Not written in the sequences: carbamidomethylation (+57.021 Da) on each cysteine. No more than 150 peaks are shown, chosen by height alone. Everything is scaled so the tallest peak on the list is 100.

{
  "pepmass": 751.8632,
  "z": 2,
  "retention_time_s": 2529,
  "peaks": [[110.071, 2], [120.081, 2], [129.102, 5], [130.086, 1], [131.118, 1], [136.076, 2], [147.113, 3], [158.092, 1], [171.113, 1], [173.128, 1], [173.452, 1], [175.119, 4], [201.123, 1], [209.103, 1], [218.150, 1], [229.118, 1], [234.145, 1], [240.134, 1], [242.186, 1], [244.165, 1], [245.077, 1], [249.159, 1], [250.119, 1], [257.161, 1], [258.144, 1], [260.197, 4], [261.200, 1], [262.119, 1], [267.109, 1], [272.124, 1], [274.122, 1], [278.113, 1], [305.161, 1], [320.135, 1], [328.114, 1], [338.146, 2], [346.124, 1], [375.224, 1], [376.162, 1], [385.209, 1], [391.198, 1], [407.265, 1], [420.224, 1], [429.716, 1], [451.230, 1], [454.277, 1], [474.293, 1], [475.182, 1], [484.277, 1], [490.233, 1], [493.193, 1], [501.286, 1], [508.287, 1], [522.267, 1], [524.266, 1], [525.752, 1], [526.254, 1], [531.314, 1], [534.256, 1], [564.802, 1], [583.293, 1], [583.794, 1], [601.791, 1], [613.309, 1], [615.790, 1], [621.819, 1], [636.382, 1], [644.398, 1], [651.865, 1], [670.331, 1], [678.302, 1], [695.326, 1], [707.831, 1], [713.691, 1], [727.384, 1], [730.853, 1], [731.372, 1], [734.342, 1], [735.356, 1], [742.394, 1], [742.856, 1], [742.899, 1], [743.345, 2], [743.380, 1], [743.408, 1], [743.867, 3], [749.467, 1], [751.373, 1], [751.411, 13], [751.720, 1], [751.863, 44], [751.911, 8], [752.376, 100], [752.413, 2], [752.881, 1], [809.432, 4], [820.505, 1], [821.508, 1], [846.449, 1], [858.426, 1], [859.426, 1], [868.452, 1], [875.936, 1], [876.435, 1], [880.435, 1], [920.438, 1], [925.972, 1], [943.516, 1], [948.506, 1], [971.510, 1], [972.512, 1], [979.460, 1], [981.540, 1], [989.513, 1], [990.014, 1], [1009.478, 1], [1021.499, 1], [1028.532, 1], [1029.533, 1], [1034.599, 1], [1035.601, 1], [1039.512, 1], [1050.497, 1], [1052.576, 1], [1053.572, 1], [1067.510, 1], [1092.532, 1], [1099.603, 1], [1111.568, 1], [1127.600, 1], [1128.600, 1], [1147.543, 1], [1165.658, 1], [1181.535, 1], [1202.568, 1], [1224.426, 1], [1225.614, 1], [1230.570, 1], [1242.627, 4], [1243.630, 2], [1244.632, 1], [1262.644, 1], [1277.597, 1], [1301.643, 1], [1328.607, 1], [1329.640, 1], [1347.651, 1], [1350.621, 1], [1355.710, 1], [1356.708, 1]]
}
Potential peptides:
1) AHEREQVEAMFR [high]
Mods: none; Theoretical neutral mass: 1501.7096 Da; Mass error: +1.5 ppm; Backbone bonds with an ion: 8 of 11; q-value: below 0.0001; Source protein: GMP synthase [glutamine-hydrolyzing] (guaA, A0AA86AM51); Protein's organism: Sulfurospirillum multivorans; Order taken from the database: A1-H2, Q6-E8
Explained peaks:
110.07: Imm-H
120.08: Imm-F
158.09: y_1-NH3
175.12: y_1
209.10: b_2
305.16: y_2-NH3
320.14: b_3-H2O
338.15: b_3
490.23: b_8^2
524.27: y_4
525.75: b_9^2
526.25: b_9^2 M+1
583.29: y_9^2
583.79: y_9^2 M+1
707.83: y_11-NH3^2
735.36: y_6-NH3
742.86: precursor-H2O^2
743.35: precursor-NH3^2
751.86: precursor^2
880.44: y_7
979.46: b_8
1009.48: y_8
1050.50: b_9
1181.54: b_10
1277.60: y_10-NH3
1328.61: b_11

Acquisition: The study's record names Sulfurospirillum multivorans and Sulfurospirillum cavolei NBRC 109482. The proteins were cleaved with trypsin. MS/MS on Orbitrap Fusion, fragmentation by HCD.